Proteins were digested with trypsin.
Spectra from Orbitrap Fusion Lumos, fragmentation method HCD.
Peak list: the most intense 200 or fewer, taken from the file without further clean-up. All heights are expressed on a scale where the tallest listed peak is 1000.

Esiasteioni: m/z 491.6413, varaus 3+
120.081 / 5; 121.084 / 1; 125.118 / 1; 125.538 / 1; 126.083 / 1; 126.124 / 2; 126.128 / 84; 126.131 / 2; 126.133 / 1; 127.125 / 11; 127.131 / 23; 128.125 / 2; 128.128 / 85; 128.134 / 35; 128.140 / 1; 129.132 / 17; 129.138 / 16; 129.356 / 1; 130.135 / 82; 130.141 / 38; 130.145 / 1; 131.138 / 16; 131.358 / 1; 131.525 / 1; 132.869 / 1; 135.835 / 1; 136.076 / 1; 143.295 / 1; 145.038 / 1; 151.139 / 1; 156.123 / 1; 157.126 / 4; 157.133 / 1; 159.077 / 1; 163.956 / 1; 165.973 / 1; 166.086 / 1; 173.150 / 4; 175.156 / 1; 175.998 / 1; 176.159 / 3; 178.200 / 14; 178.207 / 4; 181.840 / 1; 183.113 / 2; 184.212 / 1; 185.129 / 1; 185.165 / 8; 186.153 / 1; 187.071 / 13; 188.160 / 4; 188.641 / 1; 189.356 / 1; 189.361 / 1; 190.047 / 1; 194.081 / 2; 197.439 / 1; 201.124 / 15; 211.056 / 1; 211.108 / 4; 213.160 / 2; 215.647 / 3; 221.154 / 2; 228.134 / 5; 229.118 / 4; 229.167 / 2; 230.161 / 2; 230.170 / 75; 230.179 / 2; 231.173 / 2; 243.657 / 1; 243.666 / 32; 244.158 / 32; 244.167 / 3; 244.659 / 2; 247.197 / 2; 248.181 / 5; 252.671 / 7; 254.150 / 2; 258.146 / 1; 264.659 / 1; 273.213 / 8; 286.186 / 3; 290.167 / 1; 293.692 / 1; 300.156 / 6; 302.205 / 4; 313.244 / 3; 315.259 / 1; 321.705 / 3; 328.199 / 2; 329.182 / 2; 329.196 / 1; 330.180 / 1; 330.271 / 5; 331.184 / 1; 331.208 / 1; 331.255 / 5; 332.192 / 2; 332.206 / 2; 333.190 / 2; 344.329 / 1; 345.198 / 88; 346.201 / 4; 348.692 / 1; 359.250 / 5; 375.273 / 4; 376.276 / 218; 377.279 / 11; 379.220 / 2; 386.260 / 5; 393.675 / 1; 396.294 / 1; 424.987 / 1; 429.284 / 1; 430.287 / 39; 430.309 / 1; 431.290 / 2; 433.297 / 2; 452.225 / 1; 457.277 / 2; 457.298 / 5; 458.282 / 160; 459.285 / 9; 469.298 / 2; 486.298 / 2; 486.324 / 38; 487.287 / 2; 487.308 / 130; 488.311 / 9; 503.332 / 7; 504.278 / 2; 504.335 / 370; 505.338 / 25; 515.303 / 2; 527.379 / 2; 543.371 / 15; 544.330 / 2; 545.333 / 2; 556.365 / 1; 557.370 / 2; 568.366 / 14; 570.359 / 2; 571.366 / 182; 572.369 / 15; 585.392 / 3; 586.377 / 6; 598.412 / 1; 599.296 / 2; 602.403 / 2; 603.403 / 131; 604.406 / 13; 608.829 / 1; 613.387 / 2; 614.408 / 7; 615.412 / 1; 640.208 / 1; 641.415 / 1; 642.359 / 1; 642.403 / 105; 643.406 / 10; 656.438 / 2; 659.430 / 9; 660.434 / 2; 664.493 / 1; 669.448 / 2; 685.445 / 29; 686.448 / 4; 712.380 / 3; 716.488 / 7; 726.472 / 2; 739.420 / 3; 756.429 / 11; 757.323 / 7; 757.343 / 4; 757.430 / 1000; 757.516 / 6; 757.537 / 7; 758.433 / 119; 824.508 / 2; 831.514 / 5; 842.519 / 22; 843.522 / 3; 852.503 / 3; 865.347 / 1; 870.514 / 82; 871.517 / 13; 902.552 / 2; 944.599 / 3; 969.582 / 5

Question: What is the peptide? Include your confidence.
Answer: {"(tmt)-DILADIVQK(tmt)": "99%"}

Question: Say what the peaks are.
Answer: 126.124 [reporter]; 126.128 [reporter]; 126.131 [reporter]; 126.133 [reporter]; 127.125 [reporter]; 127.131 [reporter]; 128.125 [reporter]; 128.128 [reporter]; 128.134 [reporter]; 128.140 [reporter]; 129.132 [reporter]; 129.138 [reporter]; 130.135 [reporter]; 130.141 [reporter]; 130.145 [reporter]; 131.138 [reporter]; 157.133 [internal LA-CO]; 159.077 [internal AD-CO]; 185.129 [internal LA]; 185.165 [internal IV-CO]; 187.071 [internal AD]; 188.641 [y1²⁺]; 201.124 [internal DI-CO]; 213.160 [internal IV]; 228.134 [internal VQ]; 229.118 [internal DI]; 230.170 [cleaved tag]; 231.173 [cleaved tag iso1]; 244.158 [y2-NH3²⁺]; 244.659 [y2-NH3²⁺ iso1]; 252.671 [y2²⁺]; 293.692 [y3-NH3²⁺]; 300.156 [internal LAD]; 302.205 [y3²⁺]; 345.198 [b1]; 346.201 [b1 iso1]; 359.250 [y1-NH3]; 376.276 [y1]; 377.279 [y1 iso1]; 430.287 [a2]; 431.290 [a2 iso1]; 458.282 [b2]; 459.285 [b2 iso1]; 486.324 [y2-H2O]; 487.308 [y2-NH3]; 488.311 [y2-NH3 iso1]; 504.335 [y2]; 505.338 [y2 iso1]; 543.371 [a3]; 571.366 [b3]; 572.369 [b3 iso1]; 585.392 [y3-H2O]; 586.377 [y3-NH3]; 603.403 [y3]; 604.406 [y3 iso1]; 614.408 [a4]; 615.412 [a4 iso1]; 642.403 [b4]; 643.406 [b4 iso1]; 716.488 [y4]; 739.420 [b5-H2O]; 757.430 [b5]; 758.433 [b5 iso1]; 831.514 [y5]; 842.519 [a6]; 843.522 [a6 iso1]; 852.503 [b6-H2O]; 870.514 [b6]; 871.517 [b6 iso1]; 902.552 [y6]; 969.582 [b7]